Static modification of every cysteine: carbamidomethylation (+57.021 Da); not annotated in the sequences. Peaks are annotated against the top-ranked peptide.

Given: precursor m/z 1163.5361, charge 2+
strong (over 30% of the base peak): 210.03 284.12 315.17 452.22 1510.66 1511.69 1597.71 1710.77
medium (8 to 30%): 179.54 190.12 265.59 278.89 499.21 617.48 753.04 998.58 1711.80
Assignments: 1510.66 y12, 1597.71 y13, 1710.77 y14, 284.12 b3-H2O, 499.21 b5-H2O, 315.17 SVQ internal
Best hit: DSVQSVLSPDLGEVLYCCER
Probability correct: 60%

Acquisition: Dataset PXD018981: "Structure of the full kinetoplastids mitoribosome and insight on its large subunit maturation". Species in the dataset: Leishmania tarentolae and Trypanosoma cruzi cruzi. Cryo-EM study of mitoribosomes purified from the kinetoplastid parasites Leishmania tarentolae and Trypanosoma cruzi. Proteomics of the purified mitoribosome samples identifies their protein composition. The two species are analysed separately, without a treatment comparison. Protein cleavage by trypsin. Source instrument: Q Exactive.